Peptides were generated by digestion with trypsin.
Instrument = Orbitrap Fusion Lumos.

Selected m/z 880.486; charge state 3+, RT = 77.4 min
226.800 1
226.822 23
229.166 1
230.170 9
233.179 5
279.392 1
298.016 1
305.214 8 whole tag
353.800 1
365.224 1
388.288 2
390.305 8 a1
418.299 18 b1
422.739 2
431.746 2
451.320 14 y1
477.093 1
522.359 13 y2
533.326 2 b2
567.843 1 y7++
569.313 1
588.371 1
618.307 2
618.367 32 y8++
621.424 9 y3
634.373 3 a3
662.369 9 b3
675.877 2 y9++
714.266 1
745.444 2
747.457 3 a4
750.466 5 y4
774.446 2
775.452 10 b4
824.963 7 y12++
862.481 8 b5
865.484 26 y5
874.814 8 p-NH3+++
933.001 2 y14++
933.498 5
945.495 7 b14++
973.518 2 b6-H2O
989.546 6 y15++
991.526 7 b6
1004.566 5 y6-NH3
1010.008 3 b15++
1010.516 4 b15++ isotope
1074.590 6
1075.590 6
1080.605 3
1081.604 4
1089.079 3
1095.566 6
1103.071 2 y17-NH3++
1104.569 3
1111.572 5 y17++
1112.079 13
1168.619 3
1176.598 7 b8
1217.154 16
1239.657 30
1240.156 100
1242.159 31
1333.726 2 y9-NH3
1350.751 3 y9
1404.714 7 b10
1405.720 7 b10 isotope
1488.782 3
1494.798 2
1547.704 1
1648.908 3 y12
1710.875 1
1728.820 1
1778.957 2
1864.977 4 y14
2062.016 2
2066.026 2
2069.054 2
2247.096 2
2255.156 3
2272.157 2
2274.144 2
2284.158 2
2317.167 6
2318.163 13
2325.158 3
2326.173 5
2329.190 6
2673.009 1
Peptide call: [TMTpro]-IS[Formyl]ELSEGQIDTLRDEVAK[TMTpro] (confidence 90%)
Modified residues: a TMTpro tag on the N-terminus, formylation on S2 and a TMTpro tag on K18
Molecular formula: C101[13C]14H193N25[15N]4O40
Theoretical neutral mass: 2638.4311 Da
Intensity explained: 43%
Bonds covered: 15 of 17
Precursor neutral mass: 2638.436 Da
Order taken from the database: G7-Q8, L12-R13